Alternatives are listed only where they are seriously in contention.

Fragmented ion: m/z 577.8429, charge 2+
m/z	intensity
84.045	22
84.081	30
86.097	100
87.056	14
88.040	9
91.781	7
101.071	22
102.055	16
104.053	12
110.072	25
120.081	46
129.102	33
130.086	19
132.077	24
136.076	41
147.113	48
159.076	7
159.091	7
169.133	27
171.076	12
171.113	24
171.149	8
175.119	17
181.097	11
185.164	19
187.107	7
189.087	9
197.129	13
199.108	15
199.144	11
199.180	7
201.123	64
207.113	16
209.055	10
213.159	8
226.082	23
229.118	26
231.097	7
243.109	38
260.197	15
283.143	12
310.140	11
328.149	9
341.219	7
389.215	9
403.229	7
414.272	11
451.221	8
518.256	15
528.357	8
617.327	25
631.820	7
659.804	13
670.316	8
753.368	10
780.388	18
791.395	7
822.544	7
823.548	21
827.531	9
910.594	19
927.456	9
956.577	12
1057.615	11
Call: PTEVNQILIK
Confidence: 99%
Modified residues: none
Elemental formula: C52H91N13O16
Calculated mass: 1153.6707 Da
Precursor mass error: +0.5 ppm
Intensity explained: 38%
Cleavages seen: 5 of 9
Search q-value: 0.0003
From protein: Bifunctional epoxide hydrolase 2 (Ephx2, P34914)
Species: Mus musculus
Order taken from the database: V4-L8
Fragment annotation: 84.045 (E-H2O immonium), 84.081 (K-NH3 immonium), 86.097 (L/I immonium), 87.056 (N immonium), 101.071 (Q immonium), 102.055 (E immonium), 129.102 (y1-H2O), 130.086 (y1-NH3), 147.113 (y1), 171.113 (a2), 181.097 (b2-H2O), 199.108 (b2), 260.197 (y2), 310.140 (b3-H2O), 328.149 (b3), 414.272 (y7^2+), 827.531 (y7), 956.577 (y8), 1057.615 (y9)

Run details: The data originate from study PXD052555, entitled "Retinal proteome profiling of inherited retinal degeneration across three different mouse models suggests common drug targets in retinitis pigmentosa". Sample: Mus musculus. Recorded for this sample: material: retina; genotype: wild type; health: healthy; time: postnatal day 38; setting: dark rearing to postnatal day 28, then cyclic light rearing for 9 days; sex: female. Cleaved with trypsin. Run on Q Exactive, fragmented with HCD.